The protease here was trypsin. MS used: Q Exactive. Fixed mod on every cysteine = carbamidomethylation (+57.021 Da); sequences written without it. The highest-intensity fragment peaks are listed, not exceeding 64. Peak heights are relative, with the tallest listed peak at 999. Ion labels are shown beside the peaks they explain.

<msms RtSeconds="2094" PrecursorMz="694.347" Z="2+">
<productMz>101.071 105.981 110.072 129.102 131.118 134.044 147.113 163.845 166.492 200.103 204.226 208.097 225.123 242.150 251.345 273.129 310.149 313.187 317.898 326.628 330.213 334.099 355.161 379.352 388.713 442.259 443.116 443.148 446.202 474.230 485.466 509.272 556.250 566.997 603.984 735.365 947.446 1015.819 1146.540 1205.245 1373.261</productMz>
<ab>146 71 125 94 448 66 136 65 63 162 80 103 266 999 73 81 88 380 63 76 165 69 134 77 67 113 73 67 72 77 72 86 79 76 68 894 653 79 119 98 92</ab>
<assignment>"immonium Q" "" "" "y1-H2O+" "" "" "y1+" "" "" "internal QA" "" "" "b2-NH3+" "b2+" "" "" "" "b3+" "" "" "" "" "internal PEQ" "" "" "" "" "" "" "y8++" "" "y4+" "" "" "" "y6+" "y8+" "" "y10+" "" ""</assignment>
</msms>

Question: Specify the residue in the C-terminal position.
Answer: K, lysine.

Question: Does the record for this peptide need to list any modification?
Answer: Modifications to report: none.

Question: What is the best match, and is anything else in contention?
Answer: IQAQPDPEQAYK (very strong, 99%)